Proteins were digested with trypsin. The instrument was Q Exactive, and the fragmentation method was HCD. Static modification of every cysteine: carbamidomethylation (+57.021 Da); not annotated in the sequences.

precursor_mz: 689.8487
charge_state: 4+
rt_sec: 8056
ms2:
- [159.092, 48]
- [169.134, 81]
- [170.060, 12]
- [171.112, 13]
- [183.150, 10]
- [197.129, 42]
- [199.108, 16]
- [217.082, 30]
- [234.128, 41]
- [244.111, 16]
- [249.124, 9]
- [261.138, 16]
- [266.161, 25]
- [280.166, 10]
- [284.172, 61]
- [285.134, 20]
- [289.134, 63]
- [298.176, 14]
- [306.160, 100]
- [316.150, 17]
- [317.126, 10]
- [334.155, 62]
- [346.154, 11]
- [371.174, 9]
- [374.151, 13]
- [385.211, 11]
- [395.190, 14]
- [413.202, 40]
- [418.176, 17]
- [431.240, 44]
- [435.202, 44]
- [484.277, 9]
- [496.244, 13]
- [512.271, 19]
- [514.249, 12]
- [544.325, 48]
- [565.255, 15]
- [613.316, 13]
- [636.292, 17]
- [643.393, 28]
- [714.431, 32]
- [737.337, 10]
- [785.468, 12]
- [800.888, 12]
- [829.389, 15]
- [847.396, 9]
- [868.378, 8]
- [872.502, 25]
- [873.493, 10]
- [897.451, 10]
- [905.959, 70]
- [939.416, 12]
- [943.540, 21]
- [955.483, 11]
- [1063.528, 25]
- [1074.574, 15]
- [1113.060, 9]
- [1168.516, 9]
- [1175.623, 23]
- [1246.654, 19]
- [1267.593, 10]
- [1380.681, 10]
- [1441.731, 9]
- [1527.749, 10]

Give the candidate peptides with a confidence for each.
1) WFTPVSEVPLCGHATMASAAVLFHK | 99%

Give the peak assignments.
W immonium: 159.092
int. PV-CO: 169.134
int. AV: 171.112
int. PV: 197.129
int. TP: 199.108
int. SE: 217.082
int. FT: 249.124
y2-H2O: 266.161
int. TPV-H2O: 280.166
y2: 284.172
int. FH: 285.134
int. TPV: 298.176
a2: 306.160
int. VSE: 316.150
b2: 334.155
int. PLC: 371.174
int. TPVS: 385.211
int. PVSE: 413.202
y3: 431.240
b3: 435.202
int. PVSEV: 512.271
b4-H2O: 514.249
y4: 544.325
int. PLCGH: 565.255
b5-H2O: 613.316
int. PLCGHA: 636.292
y5: 643.393
y6: 714.431
y7: 785.468
y15^2: 800.888
b7-H2O: 829.389
b7: 847.396
y8: 872.502
y17-NH3^2: 897.451
y17^2: 905.959
y9: 943.540
y18^2: 955.483
y20^2: 1063.528
y10: 1074.574
y21^2: 1113.060
y11: 1175.623
y12: 1246.654